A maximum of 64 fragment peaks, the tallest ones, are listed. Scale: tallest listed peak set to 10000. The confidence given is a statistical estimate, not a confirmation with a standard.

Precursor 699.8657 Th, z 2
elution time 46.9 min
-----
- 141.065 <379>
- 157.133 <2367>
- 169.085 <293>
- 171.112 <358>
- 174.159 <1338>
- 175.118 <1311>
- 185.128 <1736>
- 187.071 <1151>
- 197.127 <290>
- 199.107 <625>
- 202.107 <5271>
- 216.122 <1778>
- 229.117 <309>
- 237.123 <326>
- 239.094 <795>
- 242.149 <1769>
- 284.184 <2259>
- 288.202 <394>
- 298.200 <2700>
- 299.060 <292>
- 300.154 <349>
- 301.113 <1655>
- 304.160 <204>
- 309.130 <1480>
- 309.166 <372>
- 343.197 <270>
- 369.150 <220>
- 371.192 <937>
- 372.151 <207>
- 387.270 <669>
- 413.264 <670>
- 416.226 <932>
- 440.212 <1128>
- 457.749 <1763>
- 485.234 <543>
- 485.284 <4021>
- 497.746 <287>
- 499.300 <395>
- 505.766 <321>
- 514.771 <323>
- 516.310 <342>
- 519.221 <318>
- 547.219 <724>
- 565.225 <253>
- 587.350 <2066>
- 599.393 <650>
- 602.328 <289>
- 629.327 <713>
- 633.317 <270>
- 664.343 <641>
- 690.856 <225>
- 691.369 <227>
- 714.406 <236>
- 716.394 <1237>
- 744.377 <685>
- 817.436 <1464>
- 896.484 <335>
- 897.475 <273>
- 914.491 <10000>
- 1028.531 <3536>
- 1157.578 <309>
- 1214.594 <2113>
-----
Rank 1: ALGQ[+0.9840]NPTQ[+0.9840]AEVLR (99%)
Molecular formula: C59H99N17O22
Monoisotopic mass: 1397.7151 Da
Precursor error: +1.3 ppm
Explained intensity: 56%
Bond coverage: 12 of 12
Residues the ladder does not order: none
Peak labels: 914.491 = y8, 1028.531 = y9, 157.133 = a2, 1214.594 = y11, 587.350 = y5, 242.149 = b3, 457.749 = y8++, 185.128 = b2, 301.113 = int. GQ[+0.9840]N, 817.436 = y7, 175.118 = y1, 716.394 = y6, 187.071 = int. GQ[+0.9840], 371.192 = b4, 387.270 = y3, 664.343 = y12++, 199.107 = int. PT, 485.234 = b5, 288.202 = y2, 171.112 = int. LG, 300.154 = int. LGQ[+0.9840], 516.310 = y4, 896.484 = y8-H2O, 514.771 = y9++, 505.766 = y9-H2O++, 1157.578 = y10, 229.117 = int. EV, 343.197 = a4, 690.856 = precursor-H2O++

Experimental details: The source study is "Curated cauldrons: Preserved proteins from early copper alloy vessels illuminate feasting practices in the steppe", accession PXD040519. The sample originates from Ovis aries. Residue (~10 mg) demineralised in EDTA, GuHCl denaturation, TCEP/CAA reduction/alkylation, SP3 bead clean-up, trypsin digestion, StageTip purification; nanoLC C18 (HSS T3) DDA HCD on Orbitrap. Experimental condition: material: food residue from copper-alloy cauldron; setting: archaeological burial context; site: Inozemtsevo cauldron. Enzyme used for proteolysis: trypsin. Recorded on Q Exactive.